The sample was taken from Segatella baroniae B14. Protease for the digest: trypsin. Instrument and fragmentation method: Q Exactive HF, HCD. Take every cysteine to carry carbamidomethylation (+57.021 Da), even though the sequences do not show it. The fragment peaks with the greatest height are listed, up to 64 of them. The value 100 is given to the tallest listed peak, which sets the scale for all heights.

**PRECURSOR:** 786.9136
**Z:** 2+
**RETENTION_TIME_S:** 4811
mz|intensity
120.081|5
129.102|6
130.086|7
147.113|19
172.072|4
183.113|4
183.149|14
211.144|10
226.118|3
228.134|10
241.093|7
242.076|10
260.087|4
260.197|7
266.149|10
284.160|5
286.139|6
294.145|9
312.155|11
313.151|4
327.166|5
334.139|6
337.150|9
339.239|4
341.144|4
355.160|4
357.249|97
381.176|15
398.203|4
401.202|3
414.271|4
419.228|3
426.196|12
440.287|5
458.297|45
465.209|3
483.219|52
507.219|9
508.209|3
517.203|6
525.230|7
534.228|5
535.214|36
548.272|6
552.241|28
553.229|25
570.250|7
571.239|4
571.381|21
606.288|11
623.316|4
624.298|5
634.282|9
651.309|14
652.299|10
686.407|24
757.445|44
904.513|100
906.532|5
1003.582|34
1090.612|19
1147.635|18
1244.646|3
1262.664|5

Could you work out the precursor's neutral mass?
1571.813 Da. Working: subtract the proton mass 1.00728 from the m/z, then multiply by 2.

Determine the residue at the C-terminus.
Lysine, K.

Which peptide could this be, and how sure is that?
[-17.0265]-QSLNGSVFADITPIK 0.99

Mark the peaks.
imm. F = 120.081, y1-18 = 129.102, y1-17 = 130.086, y1 = 147.113, internal NG = 172.072, internal PI-28 = 183.149, internal PI = 211.144, internal LN = 228.134, y2 = 260.197, a3 = 284.160, b3-18 = 294.145, b3 = 312.155, internal FAD = 334.139, y3-18 = 339.239, y3 = 357.249, a4 = 398.203, internal ADIT = 401.202, b4 = 426.196, y4-18 = 440.287, y4 = 458.297, b5-18 = 465.209, b5 = 483.219, b6-18 = 552.241, b6-17 = 553.229, b6 = 570.250, y5 = 571.381, b7-18 = 651.309, b7-17 = 652.299, y6 = 686.407, y7 = 757.445, y8 = 904.513, y9 = 1003.582, y10 = 1090.612, y11 = 1147.635, y12-17 = 1244.646

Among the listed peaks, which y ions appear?
y1, y2, y3, y4, y5, y6, y7, y8, y9, y10 and y11.

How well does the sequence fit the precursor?
Using the theoretical m/z of 786.9170, one obtains an error of -4.4 ppm.

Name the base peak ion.
The peak at m/z 904.513 belongs to y8, i.e. the last 8 residues (FADITPIK), charge 1+.